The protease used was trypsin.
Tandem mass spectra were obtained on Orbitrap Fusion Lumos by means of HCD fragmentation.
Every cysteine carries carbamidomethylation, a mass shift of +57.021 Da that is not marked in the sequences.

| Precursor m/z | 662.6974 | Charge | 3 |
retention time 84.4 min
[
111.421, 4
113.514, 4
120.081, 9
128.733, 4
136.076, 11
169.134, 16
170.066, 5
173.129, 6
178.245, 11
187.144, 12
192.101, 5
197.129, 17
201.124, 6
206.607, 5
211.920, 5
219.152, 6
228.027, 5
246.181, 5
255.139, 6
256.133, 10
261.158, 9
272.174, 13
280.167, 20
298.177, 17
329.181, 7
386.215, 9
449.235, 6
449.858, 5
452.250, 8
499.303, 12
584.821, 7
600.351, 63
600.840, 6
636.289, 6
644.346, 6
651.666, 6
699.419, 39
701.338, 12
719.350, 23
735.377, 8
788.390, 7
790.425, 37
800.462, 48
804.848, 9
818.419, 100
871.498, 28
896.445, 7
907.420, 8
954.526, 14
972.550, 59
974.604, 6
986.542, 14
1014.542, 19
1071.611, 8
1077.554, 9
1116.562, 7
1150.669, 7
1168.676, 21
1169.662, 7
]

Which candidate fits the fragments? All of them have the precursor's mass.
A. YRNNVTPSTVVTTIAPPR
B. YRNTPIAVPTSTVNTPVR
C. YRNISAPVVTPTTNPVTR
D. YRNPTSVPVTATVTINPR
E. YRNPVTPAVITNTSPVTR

Answer: D
Tally of matched b and y ions: 1 for A, 0 for B, 1 for C, 14 for D and 1 for E.

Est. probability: 99%
Fragment matches: 272.174 is y(2)+, 386.215 is y(3)+, 499.303 is y(4)+, 600.351 is y(5)+, 699.419 is y(6)+, 800.462 is y(7)+, 871.498 is y(8)+, 972.550 is y(9)+, 1071.611 is y(10)+, 1168.676 is y(11)+, 719.350 is b(6)+, 818.419 is b(7)+, 1014.542 is b(9)+, 644.346 is b(12)++, 954.526 is y(9)-H2O+, 1150.669 is y(11)-H2O+, 701.338 is b(6)-H2O+, 449.235 is b(8)-H2O++, 790.425 is a(7)+, 986.542 is a(9)+, 169.134 is VP-CO internal, 173.129 is VT-CO internal, 197.129 is VP internal, 201.124 is VT internal, 280.167 is PVT-H2O internal, 298.177 is PVT internal, 329.181 is TIN internal, 136.076 is Imm-Y